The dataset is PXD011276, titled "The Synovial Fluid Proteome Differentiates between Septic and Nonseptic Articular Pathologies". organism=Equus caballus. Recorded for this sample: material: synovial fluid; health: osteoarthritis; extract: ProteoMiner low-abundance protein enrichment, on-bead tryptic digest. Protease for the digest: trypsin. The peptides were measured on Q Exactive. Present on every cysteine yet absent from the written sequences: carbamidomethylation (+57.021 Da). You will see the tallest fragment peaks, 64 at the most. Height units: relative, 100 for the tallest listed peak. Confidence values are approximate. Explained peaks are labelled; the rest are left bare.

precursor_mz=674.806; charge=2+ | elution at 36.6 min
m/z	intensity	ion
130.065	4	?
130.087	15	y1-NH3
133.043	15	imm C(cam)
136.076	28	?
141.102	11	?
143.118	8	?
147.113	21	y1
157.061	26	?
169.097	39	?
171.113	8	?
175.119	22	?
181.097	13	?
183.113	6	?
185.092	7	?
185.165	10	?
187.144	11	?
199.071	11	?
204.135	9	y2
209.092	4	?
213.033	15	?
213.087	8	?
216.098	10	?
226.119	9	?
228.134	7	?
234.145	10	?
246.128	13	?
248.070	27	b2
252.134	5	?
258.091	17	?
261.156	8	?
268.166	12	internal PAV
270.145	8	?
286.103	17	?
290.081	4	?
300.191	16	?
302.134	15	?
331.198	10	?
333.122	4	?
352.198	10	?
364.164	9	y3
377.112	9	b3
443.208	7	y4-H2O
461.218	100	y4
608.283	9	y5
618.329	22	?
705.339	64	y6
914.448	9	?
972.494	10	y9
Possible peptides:
#1 SCEPAVPFPCGK: very high, 99%
Calculated monoisotopic mass: 1347.5951 Da; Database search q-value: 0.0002; Measured neutral mass: 1347.597 Da